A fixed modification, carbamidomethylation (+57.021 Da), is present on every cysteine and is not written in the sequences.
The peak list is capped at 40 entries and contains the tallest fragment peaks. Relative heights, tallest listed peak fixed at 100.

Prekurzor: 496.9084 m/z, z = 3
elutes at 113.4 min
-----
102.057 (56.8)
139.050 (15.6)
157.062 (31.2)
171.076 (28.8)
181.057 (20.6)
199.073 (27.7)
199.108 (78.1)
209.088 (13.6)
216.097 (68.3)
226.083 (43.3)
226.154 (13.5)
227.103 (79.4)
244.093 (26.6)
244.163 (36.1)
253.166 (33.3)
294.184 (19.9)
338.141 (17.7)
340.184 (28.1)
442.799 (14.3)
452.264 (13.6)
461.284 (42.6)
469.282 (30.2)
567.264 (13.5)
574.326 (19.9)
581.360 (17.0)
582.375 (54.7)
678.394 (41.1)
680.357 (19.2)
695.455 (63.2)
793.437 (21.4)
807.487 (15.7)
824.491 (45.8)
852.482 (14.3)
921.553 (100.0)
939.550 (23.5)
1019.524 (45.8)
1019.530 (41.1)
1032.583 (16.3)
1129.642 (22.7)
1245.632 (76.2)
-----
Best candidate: NEPEPEIIRS[Phospho]PK
Assignment confidence: very strong
Runners-up: nothing close
Formula: C61H102N17O24P | Share of listed intensity explained: 65% | Backbone bonds with an ion: 6 of 11 | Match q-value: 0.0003 | Observed mass: 1487.703 Da | Residues the ladder does not order: N1-E2, P3-E4, P5-E6, R9-S10, P11-K12
Fragment annotation: int. EP-CO 199.108, a2 216.097, b2-H2O 226.083, y2-H2O 226.154, int. EP 227.103, b2 244.093, y2 244.163, int. PEI 340.184, y8-H3PO4^2+ 461.284, y4-H3PO4 469.282, y4 567.264, y10-H3PO4^2+ 574.326, y5-H3PO4 582.375, y5 680.357, y6-H3PO4 695.455, y6 793.437, y7-H3PO4 824.491, y8-H3PO4 921.553, y8 1019.530, y10 1245.632

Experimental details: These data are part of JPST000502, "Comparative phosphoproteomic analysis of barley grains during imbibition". The sample: organism: Hordeum vulgare; strain: Golden Promise; material: embryo; extract: phosphopeptide enrichment (HAMMOC, titania). The proteins were cleaved with trypsin. Instrument for these spectra: TripleTOF 5600.